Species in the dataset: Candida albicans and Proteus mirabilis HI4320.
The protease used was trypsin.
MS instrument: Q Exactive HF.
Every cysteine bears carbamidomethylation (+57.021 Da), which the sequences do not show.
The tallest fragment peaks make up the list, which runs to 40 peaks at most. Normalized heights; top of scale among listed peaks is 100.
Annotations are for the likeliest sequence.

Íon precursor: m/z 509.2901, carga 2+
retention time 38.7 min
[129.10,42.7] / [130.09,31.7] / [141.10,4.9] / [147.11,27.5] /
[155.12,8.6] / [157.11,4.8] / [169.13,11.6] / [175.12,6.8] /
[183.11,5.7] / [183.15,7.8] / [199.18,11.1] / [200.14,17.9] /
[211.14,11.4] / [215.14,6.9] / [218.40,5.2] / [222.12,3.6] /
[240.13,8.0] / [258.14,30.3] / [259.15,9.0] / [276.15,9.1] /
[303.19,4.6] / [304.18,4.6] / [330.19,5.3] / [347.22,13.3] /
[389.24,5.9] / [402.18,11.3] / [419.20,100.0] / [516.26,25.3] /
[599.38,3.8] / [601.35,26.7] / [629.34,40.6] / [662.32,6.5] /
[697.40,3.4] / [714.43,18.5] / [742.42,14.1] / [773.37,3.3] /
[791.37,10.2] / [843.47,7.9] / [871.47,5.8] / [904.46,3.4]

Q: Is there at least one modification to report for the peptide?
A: No modifications to list.

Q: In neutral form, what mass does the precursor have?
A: With 1.00728 as the proton mass, (m/z − 1.00728) × 2 = 1016.566 Da.

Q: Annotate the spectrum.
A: 129.10 = y1-H2O, 130.09 = y1-NH3, 147.11 = y1, 183.15 = int PL-CO, 211.14 = int PL, 258.14 = y2-H2O, 276.15 = y2, 304.18 = b2, 389.24 = y3, 402.18 = b3-NH3, 419.20 = b3, 516.26 = b4, 599.38 = y5, 601.35 = a5, 629.34 = b5, 714.43 = a6, 742.42 = b6, 843.47 = a7, 871.47 = b7

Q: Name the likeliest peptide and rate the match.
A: RFDPLLEK
Probability correct: 99%
Also possible: none in contention

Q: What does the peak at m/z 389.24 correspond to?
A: The peak at m/z 389.24 comes from y3, that is, the last 3 residues (LEK), charge 1+.

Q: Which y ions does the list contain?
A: y1, y2, y3 and y5.

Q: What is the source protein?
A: Metal resistance protein (PMI0440, B4EV21, Proteus mirabilis), residues 108 to 115.